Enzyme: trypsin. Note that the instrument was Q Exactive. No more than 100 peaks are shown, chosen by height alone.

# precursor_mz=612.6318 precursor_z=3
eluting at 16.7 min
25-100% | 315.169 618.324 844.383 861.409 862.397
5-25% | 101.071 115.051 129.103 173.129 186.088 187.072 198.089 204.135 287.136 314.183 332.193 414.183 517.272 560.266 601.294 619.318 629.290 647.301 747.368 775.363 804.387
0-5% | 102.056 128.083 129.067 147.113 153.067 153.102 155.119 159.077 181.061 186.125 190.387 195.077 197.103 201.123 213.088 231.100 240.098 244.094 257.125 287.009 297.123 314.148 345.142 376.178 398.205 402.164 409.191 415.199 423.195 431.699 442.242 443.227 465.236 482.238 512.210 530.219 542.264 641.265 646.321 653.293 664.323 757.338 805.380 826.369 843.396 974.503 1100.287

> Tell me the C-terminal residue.
Lysine, symbol K.

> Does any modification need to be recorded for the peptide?
No modifications to list.

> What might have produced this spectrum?
  KGETSGSQSIGGETGQQGK (99%)

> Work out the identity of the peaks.
101.071 imm. Q | 102.056 imm. E | 115.051 int(GG) | 129.103 y1-H2O | 147.113 y1 | 159.077 int(TG) | 173.129 int(SI-CO) | 186.088 int(GQ) | 186.125 b2 | 187.072 int(GE) | 201.123 int(SI) | 204.135 y2 | 213.088 int(ET-H2O) | 231.100 int(ET) | 244.094 int(GGE) | 257.125 int(QQ) | 287.136 int(TGQ) | 314.148 int(GQQ) | 314.183 y3-H2O | 315.169 b3 | 332.193 y3 | 345.142 int(GGET) | 398.205 b4-H2O | 423.195 b9-NH3++ | 431.699 b9++ | 442.242 y4-H2O | 443.227 y4-NH3 | 517.272 y5 | 542.264 b6-H2O | 560.266 b6 | 601.294 y6-NH3 | 618.324 y6 | 629.290 b7-H2O | 647.301 b7 | 747.368 y7 | 757.338 b8-H2O | 775.363 b8 | 804.387 y8 | 843.396 y9-H2O | 844.383 b9-H2O | 861.409 y9 | 862.397 b9 | 974.503 y10